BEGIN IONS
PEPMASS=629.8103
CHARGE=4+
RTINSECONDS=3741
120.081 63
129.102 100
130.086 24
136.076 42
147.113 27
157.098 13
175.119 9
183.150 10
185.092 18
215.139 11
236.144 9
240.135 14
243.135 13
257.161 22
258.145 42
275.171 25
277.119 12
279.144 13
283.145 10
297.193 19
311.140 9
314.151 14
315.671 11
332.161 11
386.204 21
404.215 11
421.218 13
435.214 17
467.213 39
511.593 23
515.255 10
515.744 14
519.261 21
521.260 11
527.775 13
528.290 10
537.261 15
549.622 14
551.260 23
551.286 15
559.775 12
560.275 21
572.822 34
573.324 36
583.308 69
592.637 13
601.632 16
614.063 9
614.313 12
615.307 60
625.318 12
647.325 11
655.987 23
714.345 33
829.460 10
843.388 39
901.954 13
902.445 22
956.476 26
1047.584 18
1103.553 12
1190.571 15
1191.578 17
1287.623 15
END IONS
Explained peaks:
y1 +K 147.113
y2 +Q 275.171
y3 +E 404.215
y4 +F 551.286
y5 +Y 714.345
y6 +E 843.388
y7 +L 956.476
y8 +F 1103.553
y9 +S 1190.571
y10 +P 1287.623
b4 2+ 279.144
b7 2+ +TM(+15.99)Q 467.213
b8 2+ +P 515.744
b9 2+ +A 551.260
b10 2+ +K 615.307
b15 2+ 901.954
b15 3+ 601.632
b16 3+ +Y 655.987
y1-H2O 129.102
y1-NH3 130.086
y2-H2O 257.161
y2-NH3 258.145
y3-H2O 386.204
precursor-H2O 4+ 625.318
int(PS-CO) 157.098
int(PS) 185.092
int(LE-CO) 215.139
int(LE) 243.135
int(FE) 277.119
int(YF-CO) 283.145
int(PAK) 297.193
int(YF) 311.140
int(PSF-H2O) 314.151
int(PSF) 332.161
imm F 120.081
imm Y 136.076
y9 13C 1191.578
Candidate sequences:
  RRDETM(+15.99)QPAKPSFLEYFEQK (confidence 99%)
Molecular formula: C111H170N30O35S; Share of listed intensity explained: 65%; Protein match: Serine/threonine-protein kinase 4 (STK4, Q13043); Location: 383-402; Protein's organism: Homo sapiens; Measured neutral mass: 2515.212 Da; Order not shown by the fragments: R1-E4, T5-Q7

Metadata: The sample analysed here came from Homo sapiens. Sample conditions: clinical group: histologically normal; time: adult; material: natural killer cells; extract: SDS-PAGE gel protein fractionation; method: gel fractionation, LTQ Orbitrap Elite; fraction: 13. The peptides come from proteins digested with trypsin. Fragmentation by HCD.